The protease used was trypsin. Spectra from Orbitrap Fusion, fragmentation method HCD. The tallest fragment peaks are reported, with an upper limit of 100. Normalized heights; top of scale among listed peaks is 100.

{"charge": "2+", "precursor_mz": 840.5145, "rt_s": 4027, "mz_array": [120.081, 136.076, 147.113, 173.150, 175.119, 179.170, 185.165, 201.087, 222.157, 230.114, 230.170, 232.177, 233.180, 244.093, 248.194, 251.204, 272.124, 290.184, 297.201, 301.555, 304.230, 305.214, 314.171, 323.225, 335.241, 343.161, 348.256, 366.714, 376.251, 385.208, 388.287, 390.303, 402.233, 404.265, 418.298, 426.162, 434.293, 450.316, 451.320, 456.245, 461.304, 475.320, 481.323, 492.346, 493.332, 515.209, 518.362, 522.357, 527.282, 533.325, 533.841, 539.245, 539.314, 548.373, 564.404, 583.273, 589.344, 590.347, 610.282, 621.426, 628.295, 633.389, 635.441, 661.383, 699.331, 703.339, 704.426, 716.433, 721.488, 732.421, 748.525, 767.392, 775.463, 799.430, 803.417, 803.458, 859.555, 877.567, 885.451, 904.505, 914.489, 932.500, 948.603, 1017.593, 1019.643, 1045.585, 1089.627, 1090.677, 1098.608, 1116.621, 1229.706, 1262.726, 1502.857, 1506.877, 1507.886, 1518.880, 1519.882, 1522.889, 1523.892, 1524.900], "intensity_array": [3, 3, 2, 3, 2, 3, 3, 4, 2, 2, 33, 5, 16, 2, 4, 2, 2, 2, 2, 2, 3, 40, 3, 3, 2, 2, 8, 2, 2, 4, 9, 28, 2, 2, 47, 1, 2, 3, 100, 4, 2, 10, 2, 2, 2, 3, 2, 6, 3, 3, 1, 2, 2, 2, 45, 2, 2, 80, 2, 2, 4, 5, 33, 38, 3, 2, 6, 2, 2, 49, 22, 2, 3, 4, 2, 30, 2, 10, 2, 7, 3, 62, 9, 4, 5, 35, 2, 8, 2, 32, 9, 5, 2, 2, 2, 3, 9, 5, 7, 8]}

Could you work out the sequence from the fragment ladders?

The precursor m/z of 840.5145 at charge 2+ translates to a neutral mass of 1679.014 Da.

The y ions, taken from the C-terminus, build up from water plus a proton (19.018):
y1 451.320: +432.302 = K(+304.21)
y2 564.404: +113.084 = L/I
y3 635.441: +71.037 = A
y4 748.525: +113.084 = L/I
y5 877.567: +129.042 = E
y6 948.603: +71.036 = A
y7 1019.643: +71.040 = A
y8 1090.677: +71.034 = A
y10 1262.726: +172.049 = perhaps D + G (order unknown)
Whole peptide (MH+) minus the last y ion: 417.30 = L/I with the terminal +304.21

b fragments, read from the N-terminus, starting with one proton (1.007):
b1 418.298: +417.291 = L/I with the terminal +304.21
b2 475.320: +57.022 = G
b3 590.347: +115.027 = D
b4 661.383: +71.036 = A
b5 732.421: +71.038 = A
b6 803.458: +71.037 = A
b7 932.500: +129.042 = E
b8 1045.585: +113.085 = L/I
b9 1116.621: +71.036 = A
b10 1229.706: +113.085 = L/I
Remainder from the last b ion to MH+ minus water: 432.31 = K(+304.21)

For the matched peptide, [TMTpro]-LGDAAAELAIK[TMTpro], the calculated mass is 1679.011 Da. The steps do not tell L from I, so the letters chosen there are not shown by the ladders.

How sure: 99%
Fragment ions:
201.09  internal AE
244.09  internal GDA
272.12  internal AAE
305.21  cleaved tag
314.17  internal AEL
343.16  internal AAAE
385.21  internal AAEL
390.30  a1
418.30  b1
434.29  y1-NH3
451.32  y1
475.32  b2
564.40  y2
590.35  b3
633.39  a4
635.44  y3
661.38  b4
704.43  a5
732.42  b5
748.53  y4
775.46  a6
803.46  b6
859.56  y5-H2O
877.57  y5
904.51  a7
914.49  b7-H2O
932.50  b7
948.60  y6
1017.59  a8
1019.64  y7
1045.59  b8
1090.68  y8
1098.61  b9-H2O
1116.62  b9
1229.71  b10
1262.73  y10